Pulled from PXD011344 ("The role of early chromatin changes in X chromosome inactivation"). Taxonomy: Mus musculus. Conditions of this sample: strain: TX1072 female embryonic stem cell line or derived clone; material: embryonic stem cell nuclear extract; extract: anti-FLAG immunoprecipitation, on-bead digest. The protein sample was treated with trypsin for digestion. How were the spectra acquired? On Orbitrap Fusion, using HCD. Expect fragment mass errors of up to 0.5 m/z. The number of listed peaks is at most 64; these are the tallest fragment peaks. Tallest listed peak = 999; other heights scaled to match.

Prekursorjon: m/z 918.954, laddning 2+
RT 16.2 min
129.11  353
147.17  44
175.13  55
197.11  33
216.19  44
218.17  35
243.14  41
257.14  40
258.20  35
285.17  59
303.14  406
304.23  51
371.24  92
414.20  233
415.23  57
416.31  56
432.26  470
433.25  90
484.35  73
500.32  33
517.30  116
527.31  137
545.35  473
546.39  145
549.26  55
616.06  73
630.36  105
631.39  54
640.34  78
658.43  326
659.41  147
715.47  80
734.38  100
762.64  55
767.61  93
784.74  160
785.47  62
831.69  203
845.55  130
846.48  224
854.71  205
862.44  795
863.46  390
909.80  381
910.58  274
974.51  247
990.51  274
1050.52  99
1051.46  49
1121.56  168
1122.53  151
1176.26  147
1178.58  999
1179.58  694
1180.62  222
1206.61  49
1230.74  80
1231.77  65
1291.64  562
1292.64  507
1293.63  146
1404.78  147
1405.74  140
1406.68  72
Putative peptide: SSKEILGMQPSEMDRK selected as M+1 (90%); QRM[Oxidation]LSGSFEGQPAKER (5%)
The fragments do not clearly separate these candidates.
PTMs: none
Elemental formula: C75H130N22O27S2
Theoretical neutral mass: 1834.8917 Da
Neutral mass: 1835.893 Da (M+1 peak)
Identified fragments, taking the likeliest candidate: {"1178.58": "y_10", "862.44": "y_7", "1179.58": "y_10 M+1", "1291.64": "y_11", "1292.64": "y_11 M+1", "545.35": "b_5", "432.26": "b_4", "303.14": "b_3 or y_2", "863.46": "y_7 M+1", "909.80": "precursor-H2O 2+", "129.11": "y_1-H2O", "658.43": "b_6", "990.51": "y_8", "974.51": "b_9", "414.20": "b_4-H2O", "846.48": "b_8", "831.69": "y_14 2+", "1121.56": "y_9", "1122.53": "y_9 M+1", "1404.78": "y_12", "659.41": "b_6 M+1", "546.39": "b_5 M+1", "1405.74": "y_12 M+1", "527.31": "b_5-H2O", "845.55": "b_15 2+ or y_7-NH3", "517.30": "a_5", "630.36": "a_6", "767.61": "y_13 2+ or b_14 2+", "433.25": "b_4 M+1", "715.47": "b_7", "640.34": "b_6-H2O", "285.17": "b_3-H2O", "549.26": "y_4", "175.13": "b_2"}